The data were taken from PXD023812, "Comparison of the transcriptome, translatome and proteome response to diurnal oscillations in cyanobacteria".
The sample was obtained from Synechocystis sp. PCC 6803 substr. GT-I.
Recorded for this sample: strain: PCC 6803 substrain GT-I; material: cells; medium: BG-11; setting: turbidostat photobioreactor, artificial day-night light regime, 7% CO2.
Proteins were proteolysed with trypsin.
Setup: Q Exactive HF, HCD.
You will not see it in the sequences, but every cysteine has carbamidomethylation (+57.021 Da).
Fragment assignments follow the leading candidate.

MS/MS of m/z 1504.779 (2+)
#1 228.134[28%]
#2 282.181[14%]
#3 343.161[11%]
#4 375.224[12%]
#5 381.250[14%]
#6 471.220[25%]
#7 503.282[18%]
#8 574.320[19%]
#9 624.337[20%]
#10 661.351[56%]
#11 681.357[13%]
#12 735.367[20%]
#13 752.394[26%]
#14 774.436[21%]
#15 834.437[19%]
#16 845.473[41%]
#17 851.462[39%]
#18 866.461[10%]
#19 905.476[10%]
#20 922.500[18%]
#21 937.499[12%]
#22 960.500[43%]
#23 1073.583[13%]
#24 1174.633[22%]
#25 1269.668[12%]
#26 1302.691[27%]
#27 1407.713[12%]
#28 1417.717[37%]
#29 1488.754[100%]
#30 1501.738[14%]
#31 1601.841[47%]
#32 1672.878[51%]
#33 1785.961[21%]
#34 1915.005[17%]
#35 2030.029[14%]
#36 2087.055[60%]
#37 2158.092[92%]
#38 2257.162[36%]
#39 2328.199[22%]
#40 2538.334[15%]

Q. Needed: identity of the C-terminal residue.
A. K, that is, lysine.

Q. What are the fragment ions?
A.
- 375.224: y3 +VEK
- 503.282: y4 +Q
- 574.320: y5 +A
- 661.351: y6 +S
- 774.436: y7 +L
- 845.473: y8 +A
- 960.500: y9 +D
- 1073.583: y10 +I
- 1174.633: y11 +T
- 1302.691: y12 +Q
- 1417.717: y13 +D
- 1488.754: y14 +A
- 1601.841: y15 +I
- 1672.878: y16 +A
- 1785.961: y17 +L
- 1915.005: y18 +E
- 2030.029: y19 +D
- 2087.055: y20 +G
- 2158.092: y21 +A
- 2257.162: y22 +V
- 2328.199: y23 +A
- 2538.334: y25 +PL
- 1269.668: y25++
- 228.134: b2 +NL
- 343.161: b3 +D
- 471.220: b4 +Q
- 681.357: b6 +PL
- 752.394: b7 +A
- 851.462: b8 +V
- 922.500: b9 +A
- 1407.713: b14
- 735.367: b7-NH3
- 834.437: b8-NH3
- 905.476: b9-NH3
- 282.181: internal PLA
- 381.250: internal PLAV

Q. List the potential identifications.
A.
* NLDQPLAVAGDELAIADQTIDALSAQVEK, near certain, 99%

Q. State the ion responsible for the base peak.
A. It is y14 at m/z 1488.754: the last 14 residues (ADQTIDALSAQVEK), charge 1+.